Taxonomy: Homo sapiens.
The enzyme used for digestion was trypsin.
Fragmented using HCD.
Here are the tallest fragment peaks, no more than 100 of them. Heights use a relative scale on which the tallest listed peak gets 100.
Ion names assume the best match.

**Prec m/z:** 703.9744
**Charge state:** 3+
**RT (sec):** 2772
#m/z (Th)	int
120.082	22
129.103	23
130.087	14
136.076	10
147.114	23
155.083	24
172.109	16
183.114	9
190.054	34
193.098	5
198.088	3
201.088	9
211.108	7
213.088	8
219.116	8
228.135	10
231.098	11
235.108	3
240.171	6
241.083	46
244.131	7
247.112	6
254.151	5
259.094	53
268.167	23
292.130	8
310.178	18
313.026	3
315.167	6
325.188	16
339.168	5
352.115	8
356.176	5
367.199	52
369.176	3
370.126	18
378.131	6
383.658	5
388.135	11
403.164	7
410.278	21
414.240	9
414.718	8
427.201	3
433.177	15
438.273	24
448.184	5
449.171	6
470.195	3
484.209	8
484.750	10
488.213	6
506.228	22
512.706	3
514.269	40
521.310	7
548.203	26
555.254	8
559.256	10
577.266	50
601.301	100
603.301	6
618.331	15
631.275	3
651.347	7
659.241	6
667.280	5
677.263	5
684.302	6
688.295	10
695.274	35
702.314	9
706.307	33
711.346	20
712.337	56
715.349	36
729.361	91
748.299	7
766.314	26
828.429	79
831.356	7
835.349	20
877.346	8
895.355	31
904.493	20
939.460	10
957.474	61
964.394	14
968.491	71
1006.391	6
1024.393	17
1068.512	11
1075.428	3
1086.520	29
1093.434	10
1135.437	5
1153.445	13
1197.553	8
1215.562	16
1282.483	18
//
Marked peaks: 120.082 = immonium F; 129.103 = y1-18; 130.087 = y1-17; 136.076 = immonium Y; 147.114 = y1; 190.054 = b1; 201.088 = internal AE; 228.135 = internal VQ; 231.098 = internal EE-28; 235.108 = internal SF; 241.083 = internal EE-18; 244.131 = internal KD; 254.151 = b2-64; 259.094 = internal EE; 292.130 = internal SFG; 310.178 = y2; 315.167 = internal VQS; 356.176 = y6-18^2+; 367.199 = y3; 369.176 = b3-64; 370.126 = internal EEE-18; 378.131 = internal DDF; 383.658 = b6^2+; 388.135 = internal EEE; 414.718 = y7^2+; 433.177 = b3; 448.184 = b7^2+; 449.171 = internal DDFA; 484.209 = b4-64; 506.228 = internal KDDF; 512.706 = b8^2+; 514.269 = y4; 548.203 = b4; 601.301 = y5; 631.275 = b5-64; 667.280 = a5; 677.263 = b5-18; 695.274 = b5; 702.314 = b6-64; 711.346 = y6-18; 712.337 = y6-17; 729.361 = y6; 748.299 = b6-18; 766.314 = b6; 828.429 = y7; 831.356 = b7-64; 877.346 = b7-18; 895.355 = b7; 939.460 = y8-18; 957.474 = y8; 1006.391 = b8-18; 1024.393 = b8; 1068.512 = y9-18; 1086.520 = y9; 1135.437 = b9-18; 1153.445 = b9; 1197.553 = y10-18; 1215.562 = y10; 1282.483 = b10
Best hit: (+42.01)-M(+15.99)KDDFAEEEEVQSFGYK, very high
Modifications: acetylation on the N-terminus and oxidation on M1
Theoretical neutral mass: 2108.8885 Da
Precursor mass error: +6.1 ppm
Share of listed intensity explained: 68%
Backbone bonds with an ion: 15 of 16
Protein's organism: Homo sapiens
Observed mass: 2108.901 Da
Order not fixed by the main ion series: K2-D3